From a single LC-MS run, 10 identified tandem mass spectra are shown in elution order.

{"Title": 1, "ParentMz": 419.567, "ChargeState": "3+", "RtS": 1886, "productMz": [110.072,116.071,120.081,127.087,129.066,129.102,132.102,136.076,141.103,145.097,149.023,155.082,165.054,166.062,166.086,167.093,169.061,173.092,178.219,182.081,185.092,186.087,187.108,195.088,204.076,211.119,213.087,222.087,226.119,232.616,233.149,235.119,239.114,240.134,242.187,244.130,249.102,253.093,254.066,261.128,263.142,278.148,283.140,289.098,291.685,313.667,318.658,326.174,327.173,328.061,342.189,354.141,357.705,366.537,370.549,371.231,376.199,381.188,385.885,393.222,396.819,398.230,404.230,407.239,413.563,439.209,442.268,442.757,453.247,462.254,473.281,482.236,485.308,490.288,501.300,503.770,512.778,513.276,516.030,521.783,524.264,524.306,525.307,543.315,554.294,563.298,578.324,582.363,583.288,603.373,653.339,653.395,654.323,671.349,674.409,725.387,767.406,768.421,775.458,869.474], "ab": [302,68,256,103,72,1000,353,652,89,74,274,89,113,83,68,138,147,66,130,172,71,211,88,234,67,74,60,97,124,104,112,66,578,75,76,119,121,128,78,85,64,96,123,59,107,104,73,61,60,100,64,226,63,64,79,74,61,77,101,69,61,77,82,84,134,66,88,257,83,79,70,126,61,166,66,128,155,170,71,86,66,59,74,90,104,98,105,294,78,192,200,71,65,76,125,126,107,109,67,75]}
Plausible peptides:
- THDKTALKETL - confident, 99%
Theoretical neutral mass: 1255.6772 Da | Protein: Platelet-derived growth factor subunit B (PDGFB, P01127)
Assigned peaks:
110.072: Imm-H
132.102: y1
211.119: a2
232.616: b4-H2O++
233.149: y2
239.114: b2
283.140: b5-H2O++
318.658: b6-H2O++
354.141: b3
371.231: int LKE
381.188: int HDK
385.885: y10+++
413.563: precursor-H2O+++
442.268: int ALKE
482.236: b4
490.288: y4
503.770: b9-H2O++
512.778: b9++
513.276: b9++ isotope
554.294: b10-H2O++
563.298: b10++
578.324: y10++
583.288: b5
603.373: y5
654.323: b6
674.409: y6
767.406: b7
775.458: y7

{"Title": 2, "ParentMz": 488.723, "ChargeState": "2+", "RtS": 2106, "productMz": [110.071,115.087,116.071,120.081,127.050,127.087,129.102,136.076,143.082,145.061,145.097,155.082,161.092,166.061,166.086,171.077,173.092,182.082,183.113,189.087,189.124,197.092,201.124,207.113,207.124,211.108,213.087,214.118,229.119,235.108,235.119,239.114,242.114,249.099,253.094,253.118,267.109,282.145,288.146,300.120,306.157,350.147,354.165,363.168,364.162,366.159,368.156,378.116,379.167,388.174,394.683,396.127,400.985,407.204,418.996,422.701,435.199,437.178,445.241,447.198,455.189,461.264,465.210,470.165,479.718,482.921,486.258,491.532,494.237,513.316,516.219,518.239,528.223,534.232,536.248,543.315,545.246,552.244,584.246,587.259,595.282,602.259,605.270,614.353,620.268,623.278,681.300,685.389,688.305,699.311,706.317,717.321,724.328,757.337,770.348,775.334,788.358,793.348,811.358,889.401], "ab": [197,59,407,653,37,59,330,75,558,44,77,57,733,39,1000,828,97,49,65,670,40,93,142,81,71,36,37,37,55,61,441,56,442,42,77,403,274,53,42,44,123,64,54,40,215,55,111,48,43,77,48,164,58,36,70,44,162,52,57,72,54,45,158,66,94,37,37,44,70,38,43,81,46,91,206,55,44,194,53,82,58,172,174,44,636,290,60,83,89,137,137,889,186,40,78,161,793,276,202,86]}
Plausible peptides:
- STAPHETSF - confident, 99%
Theoretical neutral mass: 975.4298 Da | Protein: DNA damage-binding protein 1 (DDB1, Q16531)
Assigned peaks:
110.071: Imm-H
120.081: Imm-F
145.097: int TA-CO
155.082: int TA-H2O
161.092: a2
166.086: y1
171.077: b2-H2O
173.092: int TA
189.087: b2
207.124: int PH-CO
235.108: y2-H2O
235.119: int PH
239.114: int HE-CO
242.114: b3-H2O
249.099: int HE-H2O
253.118: y2
267.109: int HE
306.157: int APH
350.147: int HET-H2O
354.165: y3
364.162: int PHE
368.156: int HET
394.683: y7++
407.204: int TAPH
435.199: int APHE
455.189: int HETS
465.210: int PHET
479.718: precursor-H2O++
494.237: b5
552.244: int PHETS
595.282: a6
602.259: y5-H2O
605.270: b6-H2O
620.268: y5
623.278: b6
699.311: y6-H2O
706.317: b7-H2O
717.321: y6
724.328: b7
770.348: y7-H2O
788.358: y7
793.348: b8-H2O
811.358: b8
889.401: y8

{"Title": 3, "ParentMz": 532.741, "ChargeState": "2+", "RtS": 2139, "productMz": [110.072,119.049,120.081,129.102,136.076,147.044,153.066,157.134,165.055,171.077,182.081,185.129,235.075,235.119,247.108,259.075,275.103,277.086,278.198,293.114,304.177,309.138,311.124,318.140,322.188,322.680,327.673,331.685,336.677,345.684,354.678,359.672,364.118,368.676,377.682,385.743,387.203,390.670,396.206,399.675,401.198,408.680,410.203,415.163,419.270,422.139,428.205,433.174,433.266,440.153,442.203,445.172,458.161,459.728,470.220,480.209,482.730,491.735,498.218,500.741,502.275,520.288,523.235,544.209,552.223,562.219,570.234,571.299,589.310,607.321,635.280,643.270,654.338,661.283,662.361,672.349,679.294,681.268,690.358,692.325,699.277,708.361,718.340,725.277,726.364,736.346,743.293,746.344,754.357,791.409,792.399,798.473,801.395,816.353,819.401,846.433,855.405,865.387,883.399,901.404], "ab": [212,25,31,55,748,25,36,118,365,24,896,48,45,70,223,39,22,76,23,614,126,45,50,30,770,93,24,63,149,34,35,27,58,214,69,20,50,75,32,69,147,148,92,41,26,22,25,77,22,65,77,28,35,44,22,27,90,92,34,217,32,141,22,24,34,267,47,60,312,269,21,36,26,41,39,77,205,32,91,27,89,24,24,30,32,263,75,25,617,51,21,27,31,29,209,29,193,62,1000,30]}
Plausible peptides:
- ALHPTSM(+15.99)EY - confident, 99%
Theoretical neutral mass: 1063.4644 Da | Protein: Carbamoyl-phosphate synthase [ammonia], mitochondrial (CPS1, P31327)
Assigned peaks:
110.072: Imm-H
136.076: Imm-Y
157.134: a2
182.081: y1
185.129: b2
235.075: int SM(+15.99)
235.119: int HP
259.075: int M(+15.99)E-H2O
277.086: int M(+15.99)E
293.114: y2-H2O
304.177: b3-H2O
311.124: y2
322.188: b3
364.118: int SM(+15.99)E
368.676: b7-H2O++
377.682: b7++
433.174: int PTSM(+15.99)
440.153: y3-H2O
442.203: b8++
458.161: y3
500.741: precursor-CH4SO++
502.275: b5-H2O
520.288: b5
562.219: int PTSM(+15.99)E
589.310: b6-H2O
607.321: b6
679.294: y6-CH4SO
690.358: b7-CH4SO
725.277: y6-H2O
726.364: a7
736.346: b7-H2O
743.293: y6
754.357: b7
816.353: y7-CH4SO
819.401: b8-CH4SO
855.405: a8
865.387: b8-H2O
883.399: b8

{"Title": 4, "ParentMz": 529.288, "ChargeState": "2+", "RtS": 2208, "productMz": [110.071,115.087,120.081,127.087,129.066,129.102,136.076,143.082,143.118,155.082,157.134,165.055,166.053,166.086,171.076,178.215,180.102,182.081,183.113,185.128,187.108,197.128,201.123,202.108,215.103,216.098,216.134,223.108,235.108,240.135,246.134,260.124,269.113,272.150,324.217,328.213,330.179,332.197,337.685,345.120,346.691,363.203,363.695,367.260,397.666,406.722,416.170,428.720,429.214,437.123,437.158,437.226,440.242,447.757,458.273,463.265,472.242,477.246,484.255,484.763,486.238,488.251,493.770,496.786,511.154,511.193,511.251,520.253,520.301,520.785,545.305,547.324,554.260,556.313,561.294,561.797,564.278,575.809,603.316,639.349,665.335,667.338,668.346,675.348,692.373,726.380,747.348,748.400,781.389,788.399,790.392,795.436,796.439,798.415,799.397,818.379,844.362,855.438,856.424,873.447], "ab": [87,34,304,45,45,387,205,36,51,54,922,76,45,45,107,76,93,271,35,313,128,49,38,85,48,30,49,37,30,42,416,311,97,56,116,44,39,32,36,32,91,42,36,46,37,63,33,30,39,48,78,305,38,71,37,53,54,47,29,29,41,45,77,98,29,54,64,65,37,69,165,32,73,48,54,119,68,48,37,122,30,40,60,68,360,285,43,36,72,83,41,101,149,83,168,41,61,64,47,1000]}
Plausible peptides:
- AIFSKNSKY - confident, 99%
Theoretical neutral mass: 1056.5604 Da | Protein: Cleavage stimulation factor subunit 1 (CSTF1, Q05048)
Assigned peaks:
120.081: Imm-F
136.076: Imm-Y
157.134: a2
182.081: y1
185.128: b2
216.134: int SK
235.108: int FS
330.179: int SKN
332.197: b3
363.203: int FSK
363.695: y6++
437.226: y7++
458.273: int KNSK
477.246: int FSKN
484.763: y8-H2O++
493.770: y8++
511.251: y4
547.324: b5
639.349: y5
726.380: y6
748.400: b7
855.438: y7-H2O
856.424: y7-NH3
873.447: y7

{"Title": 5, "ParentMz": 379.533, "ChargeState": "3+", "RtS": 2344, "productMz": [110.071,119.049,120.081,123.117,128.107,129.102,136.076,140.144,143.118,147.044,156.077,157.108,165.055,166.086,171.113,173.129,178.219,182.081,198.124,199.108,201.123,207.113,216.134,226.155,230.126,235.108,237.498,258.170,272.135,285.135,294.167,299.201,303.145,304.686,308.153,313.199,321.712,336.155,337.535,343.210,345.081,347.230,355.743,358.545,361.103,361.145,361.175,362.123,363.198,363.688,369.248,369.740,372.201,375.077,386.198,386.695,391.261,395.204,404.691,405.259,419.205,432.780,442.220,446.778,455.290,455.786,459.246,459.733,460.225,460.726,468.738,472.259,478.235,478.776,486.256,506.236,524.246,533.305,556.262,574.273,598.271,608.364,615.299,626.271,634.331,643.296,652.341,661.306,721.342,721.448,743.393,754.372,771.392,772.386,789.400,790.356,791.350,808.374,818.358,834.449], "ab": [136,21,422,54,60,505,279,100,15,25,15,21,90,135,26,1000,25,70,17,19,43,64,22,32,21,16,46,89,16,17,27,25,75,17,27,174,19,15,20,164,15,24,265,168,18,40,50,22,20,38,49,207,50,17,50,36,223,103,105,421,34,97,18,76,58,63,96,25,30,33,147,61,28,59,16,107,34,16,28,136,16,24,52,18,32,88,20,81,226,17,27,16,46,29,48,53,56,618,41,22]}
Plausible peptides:
- SIKSFDRHF - confident, 99%
Theoretical neutral mass: 1135.5774 Da | Protein: Apolipoprotein B-100 (APOB, P04114)
Assigned peaks:
110.071: Imm-H
120.081: Imm-F
166.086: y1
173.129: a2
198.124: int KS-H2O
201.123: b2
207.113: int SF-CO
216.134: int KS
230.126: y3++
235.108: int SF
272.135: int DR
285.135: y2-H2O
294.167: int RH
303.145: y2
361.175: y5++
404.691: y6++
419.205: int FDR
442.220: y3-NH3
459.246: y3
459.733: y7-H2O++
460.225: y7-NH3++
460.726: y7-NH3++ isotope
468.738: y7++
486.256: b8++
506.236: int SFDR
556.262: y4-H2O
574.273: y4
721.342: y5
790.356: y6-H2O
791.350: y6-NH3
808.374: y6
834.449: b7

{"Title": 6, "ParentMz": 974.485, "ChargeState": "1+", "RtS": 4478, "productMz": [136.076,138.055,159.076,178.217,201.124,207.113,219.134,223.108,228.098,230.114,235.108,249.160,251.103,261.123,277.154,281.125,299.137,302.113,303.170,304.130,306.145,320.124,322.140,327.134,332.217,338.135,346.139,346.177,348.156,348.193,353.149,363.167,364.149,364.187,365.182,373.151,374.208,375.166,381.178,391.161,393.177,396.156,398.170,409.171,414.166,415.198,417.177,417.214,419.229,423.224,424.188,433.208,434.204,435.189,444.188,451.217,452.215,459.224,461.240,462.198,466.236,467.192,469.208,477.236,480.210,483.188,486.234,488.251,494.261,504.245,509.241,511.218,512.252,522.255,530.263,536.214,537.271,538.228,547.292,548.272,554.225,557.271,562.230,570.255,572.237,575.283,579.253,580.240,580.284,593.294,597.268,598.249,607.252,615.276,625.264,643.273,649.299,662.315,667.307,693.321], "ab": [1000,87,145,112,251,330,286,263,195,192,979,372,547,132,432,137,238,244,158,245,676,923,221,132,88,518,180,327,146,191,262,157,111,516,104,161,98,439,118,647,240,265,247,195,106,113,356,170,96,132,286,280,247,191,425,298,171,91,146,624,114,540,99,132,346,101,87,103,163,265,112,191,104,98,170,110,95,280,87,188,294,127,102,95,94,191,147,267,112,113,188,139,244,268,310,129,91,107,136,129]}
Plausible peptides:
- YAASSYLSL - confident, 99%
Theoretical neutral mass: 973.4757 Da
Assigned peaks:
136.076: Imm-Y
201.124: y2-H2O
207.113: a2
219.134: y2
230.114: int AAS
235.108: b2
306.145: b3
320.124: int SSY-H2O
332.217: y3
338.135: int SSY
346.177: int SYL-H2O
364.187: int SYL
365.182: a4
375.166: b4-H2O
393.177: b4
409.171: int ASSY
451.217: int SSYL
452.215: a5
462.198: b5-H2O
480.210: b5
615.276: a6
625.264: b6-H2O
643.273: b6

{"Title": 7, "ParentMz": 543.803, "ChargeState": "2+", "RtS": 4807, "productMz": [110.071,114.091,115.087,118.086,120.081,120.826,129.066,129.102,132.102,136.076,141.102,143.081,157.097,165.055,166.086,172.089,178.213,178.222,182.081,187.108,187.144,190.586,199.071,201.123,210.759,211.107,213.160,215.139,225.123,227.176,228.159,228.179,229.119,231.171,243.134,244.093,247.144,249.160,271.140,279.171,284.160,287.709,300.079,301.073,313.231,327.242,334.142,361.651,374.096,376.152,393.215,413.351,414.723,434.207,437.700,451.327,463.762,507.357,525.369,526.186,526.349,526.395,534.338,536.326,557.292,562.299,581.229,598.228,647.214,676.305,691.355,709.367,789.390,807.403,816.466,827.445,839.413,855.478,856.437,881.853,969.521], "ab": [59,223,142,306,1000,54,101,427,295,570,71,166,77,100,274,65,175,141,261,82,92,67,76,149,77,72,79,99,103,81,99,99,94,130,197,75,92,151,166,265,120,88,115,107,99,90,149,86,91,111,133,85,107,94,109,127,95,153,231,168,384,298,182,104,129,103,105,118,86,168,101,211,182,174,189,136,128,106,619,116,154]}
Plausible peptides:
- AAQYKFFIV - confident, 99%
Theoretical neutral mass: 1085.5910 Da | Protein: Ribonuclease K6 (RNASE6, Q93091)
Assigned peaks:
115.087: a2
118.086: y1
120.081: Imm-F
136.076: Imm-Y
143.081: b2
213.160: y2-H2O
231.171: y2
271.140: b3
434.207: b4
536.326: int KFFI
562.299: b5
691.355: b6-H2O
709.367: b6
816.466: y6
839.413: b7-NH3
856.437: b7
969.521: b8

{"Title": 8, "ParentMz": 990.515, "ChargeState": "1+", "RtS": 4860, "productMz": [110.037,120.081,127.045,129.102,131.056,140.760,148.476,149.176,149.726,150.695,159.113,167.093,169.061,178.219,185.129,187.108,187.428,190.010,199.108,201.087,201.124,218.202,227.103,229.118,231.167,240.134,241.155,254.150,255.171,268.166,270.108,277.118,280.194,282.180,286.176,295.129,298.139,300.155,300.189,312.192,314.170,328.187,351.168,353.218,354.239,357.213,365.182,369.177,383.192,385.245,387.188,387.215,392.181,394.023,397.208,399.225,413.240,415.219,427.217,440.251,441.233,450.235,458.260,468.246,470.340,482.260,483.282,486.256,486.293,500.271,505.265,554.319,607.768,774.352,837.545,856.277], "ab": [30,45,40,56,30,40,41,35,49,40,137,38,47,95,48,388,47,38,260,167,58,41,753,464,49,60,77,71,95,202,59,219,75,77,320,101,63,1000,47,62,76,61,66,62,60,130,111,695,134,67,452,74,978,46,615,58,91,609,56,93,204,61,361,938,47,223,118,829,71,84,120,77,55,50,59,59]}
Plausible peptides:
- SVVEAIPEF - confident, 99%
Theoretical neutral mass: 989.5070 Da | Protein: Rho family-interacting cell polarization regulator 2 (RIPOR2, Q9Y4F9)
Assigned peaks:
120.081: Imm-F
159.113: a2
187.108: b2
277.118: y2-H2O
282.180: int AIP
286.176: b3
295.129: y2
300.155: int VEA
314.170: int EAI
328.187: int VVE
392.181: y3
397.208: b4-H2O
399.225: int VVEA
413.240: int VEAI
415.219: b4
458.260: a5
468.246: b5-H2O
486.256: b5
505.265: y4

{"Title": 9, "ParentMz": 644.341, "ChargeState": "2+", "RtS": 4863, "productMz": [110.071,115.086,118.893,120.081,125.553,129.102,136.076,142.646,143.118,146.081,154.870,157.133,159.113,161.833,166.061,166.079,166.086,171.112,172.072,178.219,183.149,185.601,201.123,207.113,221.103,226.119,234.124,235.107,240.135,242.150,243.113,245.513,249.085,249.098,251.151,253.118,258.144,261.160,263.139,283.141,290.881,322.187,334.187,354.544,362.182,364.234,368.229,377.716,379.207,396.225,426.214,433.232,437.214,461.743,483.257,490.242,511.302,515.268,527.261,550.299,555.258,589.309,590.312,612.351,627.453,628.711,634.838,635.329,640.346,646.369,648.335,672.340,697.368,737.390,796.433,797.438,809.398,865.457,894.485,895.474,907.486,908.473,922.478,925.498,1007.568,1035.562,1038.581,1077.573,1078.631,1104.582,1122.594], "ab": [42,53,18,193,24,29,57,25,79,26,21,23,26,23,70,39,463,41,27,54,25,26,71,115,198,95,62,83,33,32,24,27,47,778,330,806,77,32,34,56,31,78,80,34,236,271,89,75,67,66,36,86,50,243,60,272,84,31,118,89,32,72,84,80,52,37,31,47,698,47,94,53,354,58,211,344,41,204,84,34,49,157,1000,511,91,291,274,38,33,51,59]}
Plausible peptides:
- IHIFEPQGISF - confident, 99%
Theoretical neutral mass: 1286.6659 Da
Assigned peaks:
110.071: Imm-H
120.081: Imm-F
143.118: int GI-CO
166.086: y1
171.112: int GI
201.123: int IS
226.119: int PQ
235.107: y2-H2O
240.135: int GIS-H2O
251.151: b2
253.118: y2
258.144: int GIS
261.160: int IF
283.141: int PQG
364.234: b3
396.225: int PQGI
433.232: b7++
461.743: b8++
483.257: int PQGIS
511.302: b4
527.261: int HIFE
612.351: a5
635.329: precursor-H2O++
640.346: b5
648.335: y6
865.457: b7
894.485: a8
922.478: b8
1007.568: a9
1035.562: b9
1104.582: b10-H2O
1122.594: b10

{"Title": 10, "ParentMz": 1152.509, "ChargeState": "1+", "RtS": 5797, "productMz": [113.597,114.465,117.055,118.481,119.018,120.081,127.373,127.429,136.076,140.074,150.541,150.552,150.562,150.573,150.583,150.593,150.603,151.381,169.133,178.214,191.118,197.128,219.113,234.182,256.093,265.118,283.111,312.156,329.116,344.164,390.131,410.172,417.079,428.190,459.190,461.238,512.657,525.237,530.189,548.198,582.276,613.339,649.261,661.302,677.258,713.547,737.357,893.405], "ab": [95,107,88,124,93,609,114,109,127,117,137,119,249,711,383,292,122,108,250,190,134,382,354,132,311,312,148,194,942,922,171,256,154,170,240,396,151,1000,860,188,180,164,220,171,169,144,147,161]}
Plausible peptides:
- FAFFDPVM(+15.99)Y - confident, 99%
Theoretical neutral mass: 1151.4998 Da | Protein: E3 ubiquitin-protein ligase UBR5 (UBR5, O95071)
Assigned peaks:
120.081: Imm-F
136.076: Imm-Y
191.118: a2
219.113: b2
265.118: y2-CH4SO
312.156: int DPV
329.116: y2
344.164: int PVM(+15.99)
410.172: y3-H2O
428.190: y3
459.190: int DPVM(+15.99)
461.238: y4-CH4SO
525.237: y4

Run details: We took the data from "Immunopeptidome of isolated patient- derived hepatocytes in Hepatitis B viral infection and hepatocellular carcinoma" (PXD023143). The biological material was derived from Homo sapiens. The sample: extract: HLA-I bound peptides (immunoprecipitation). The samples were not digested with a protease. Spectra were recorded on Orbitrap Fusion Lumos using HCD fragmentation.